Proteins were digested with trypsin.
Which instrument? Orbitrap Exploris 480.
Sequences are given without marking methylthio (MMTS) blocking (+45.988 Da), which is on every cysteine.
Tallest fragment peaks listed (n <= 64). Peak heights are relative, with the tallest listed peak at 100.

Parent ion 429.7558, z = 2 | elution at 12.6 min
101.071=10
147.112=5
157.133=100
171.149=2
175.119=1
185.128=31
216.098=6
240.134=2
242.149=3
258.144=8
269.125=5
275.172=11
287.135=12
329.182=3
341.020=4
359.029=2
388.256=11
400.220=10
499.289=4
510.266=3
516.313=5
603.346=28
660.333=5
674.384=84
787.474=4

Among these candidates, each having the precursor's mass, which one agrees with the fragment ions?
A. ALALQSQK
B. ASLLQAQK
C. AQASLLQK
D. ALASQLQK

Candidate D, ALASQLQK.

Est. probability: 0.99
Peaks accounted for: 101.071 (imm(Q)), 147.112 (y1), 157.133 (a2), 185.128 (b2), 216.098 (internal SQ), 242.149 (internal QL), 258.144 (y2-NH3), 269.125 (internal ASQ-H2O), 275.172 (y2), 287.135 (internal ASQ), 329.182 (y6-NH3^2), 388.256 (y3), 400.220 (internal LASQ), 499.289 (y4-NH3), 516.313 (y4), 603.346 (y5), 674.384 (y6), 787.474 (y7)